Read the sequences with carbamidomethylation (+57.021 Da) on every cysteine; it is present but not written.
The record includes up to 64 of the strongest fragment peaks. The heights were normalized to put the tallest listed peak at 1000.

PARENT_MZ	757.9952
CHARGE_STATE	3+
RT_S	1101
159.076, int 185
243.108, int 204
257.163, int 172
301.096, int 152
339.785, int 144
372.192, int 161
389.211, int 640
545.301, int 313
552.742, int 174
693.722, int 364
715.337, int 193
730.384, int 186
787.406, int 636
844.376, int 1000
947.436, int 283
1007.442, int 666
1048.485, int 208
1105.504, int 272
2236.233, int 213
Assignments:
159.08  b(2)
243.11  int. NQ
257.16  y(2)-H2O
372.19  y(3)-NH3
389.21  y(3)
545.30  y(5)
715.34  b(7)
730.38  y(7)
787.41  y(8)
844.38  b(8)
947.44  y(9)
1007.44  b(9)
1048.49  y(10)
1105.50  y(11)
Likeliest peptide: GTGERVDEYCGTCGGQGVNQK
Estimated confidence: 99%
Formula: C89H142N30O36S2 | Theoretical neutral mass: 2270.9644 Da | Error: -0.3 ppm | Protein match: Molecular chaperone DnaJ (PTTT1_LOCUS7424, A0A8J9S3G5) | Measured neutral mass: 2270.964 Da

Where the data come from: Derived from Phaeodactylum tricornutum. Sample details: material: cells. Digestion was done with trypsin. Acquisition instrument: Q Exactive Plus.